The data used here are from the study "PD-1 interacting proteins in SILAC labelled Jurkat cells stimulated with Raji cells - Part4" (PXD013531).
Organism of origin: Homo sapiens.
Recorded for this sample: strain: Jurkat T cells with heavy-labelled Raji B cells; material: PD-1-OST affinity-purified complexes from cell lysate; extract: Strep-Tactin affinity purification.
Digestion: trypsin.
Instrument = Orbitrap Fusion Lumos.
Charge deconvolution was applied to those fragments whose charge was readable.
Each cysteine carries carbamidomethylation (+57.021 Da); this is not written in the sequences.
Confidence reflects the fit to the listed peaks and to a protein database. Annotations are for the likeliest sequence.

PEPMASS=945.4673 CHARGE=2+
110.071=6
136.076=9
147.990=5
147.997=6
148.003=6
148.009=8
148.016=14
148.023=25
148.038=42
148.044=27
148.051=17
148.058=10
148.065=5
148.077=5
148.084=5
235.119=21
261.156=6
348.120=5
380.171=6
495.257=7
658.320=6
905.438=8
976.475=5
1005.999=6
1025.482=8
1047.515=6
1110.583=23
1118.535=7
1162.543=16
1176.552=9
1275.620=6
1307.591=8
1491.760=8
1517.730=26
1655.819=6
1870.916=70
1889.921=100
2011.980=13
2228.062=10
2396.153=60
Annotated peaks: y9 (905.438), y10 +A (976.475), y11 +A (1047.515), y12 +E (1176.552), y13 +M (1307.591), y15 +PL (1517.730), precursor (1889.921), immonium Y (136.076)
First choice: TGLTPLMEAASGGYAEVGR(+10.01)
Confidence in the match: fairly confident
PTMs: a heavy SILAC label on R19
Formula: C74[13C]6H130N18[15N]4O28S
Error: -1.5 ppm
Explained intensity: 27%
Bond coverage: 6 of 18
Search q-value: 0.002
Precursor neutral mass: 1888.920 Da
Residues whose order the peaks leave open: T1-T4, P5-L6, S11-R19
Looks chimeric with: HPYFYAPELLYYANK, 2+, precursor 944.97. Ions: b2 (235.119), y2 (261.156), y4 (495.257), y5 (658.320), y9 (1110.583), b9 (1118.535), y12 (1491.760)